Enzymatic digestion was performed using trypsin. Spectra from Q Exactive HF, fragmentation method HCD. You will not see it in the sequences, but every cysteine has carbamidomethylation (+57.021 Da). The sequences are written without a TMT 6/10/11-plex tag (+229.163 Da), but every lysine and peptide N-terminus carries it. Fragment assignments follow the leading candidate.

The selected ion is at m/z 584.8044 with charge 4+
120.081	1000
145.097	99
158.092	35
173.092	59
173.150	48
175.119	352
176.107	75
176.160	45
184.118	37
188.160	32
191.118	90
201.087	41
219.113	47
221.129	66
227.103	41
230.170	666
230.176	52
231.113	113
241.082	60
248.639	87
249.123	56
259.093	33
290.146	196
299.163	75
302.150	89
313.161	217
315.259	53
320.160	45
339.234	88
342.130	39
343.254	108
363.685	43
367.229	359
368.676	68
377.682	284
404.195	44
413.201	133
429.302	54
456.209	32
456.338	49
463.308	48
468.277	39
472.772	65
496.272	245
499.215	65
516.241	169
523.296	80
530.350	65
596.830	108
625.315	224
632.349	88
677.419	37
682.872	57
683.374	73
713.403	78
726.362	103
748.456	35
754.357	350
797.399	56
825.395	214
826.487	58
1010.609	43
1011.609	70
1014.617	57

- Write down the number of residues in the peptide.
  Its length is 16 residues.

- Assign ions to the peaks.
  120.08 F immonium, 145.10 internal-TA-CO, 158.09 y1-NH3, 173.09 internal-TA, 175.12 y1, 184.12 b1++, 191.12 internal-AF-CO, 201.09 internal-EA, 219.11 internal-AF, 221.13 internal-FT-CO, 227.10 internal-PE, 230.17 cleaved tag, 231.11 internal-FT-H2O, 241.08 internal-EE-H2O, 248.64 b2++, 249.12 internal-FT, 259.09 internal-EE, 290.15 y2, 302.15 internal-AFT-H2O, 313.16 b3++, 320.16 internal-AFT, 339.23 a1, 342.13 internal-PED, 367.23 b1, 368.68 b4-H2O++, 377.68 b4++, 404.20 b5-H2O++, 413.20 b5++, 429.30 internal-AK, 468.28 a2, 472.77 y6++, 496.27 b2, 499.22 y4-NH3, 516.24 y4, 523.30 y7++, 530.35 internal-TAK, 596.83 y8++, 625.32 b3, 632.35 y9++, 677.42 internal-FTAK, 682.87 y10++, 683.37 y10++ isotope, 726.36 a4, 754.36 b4, 797.40 a5, 825.40 b5

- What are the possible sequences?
  HEEEAFTAFTAKPEDR
Probability correct: 99%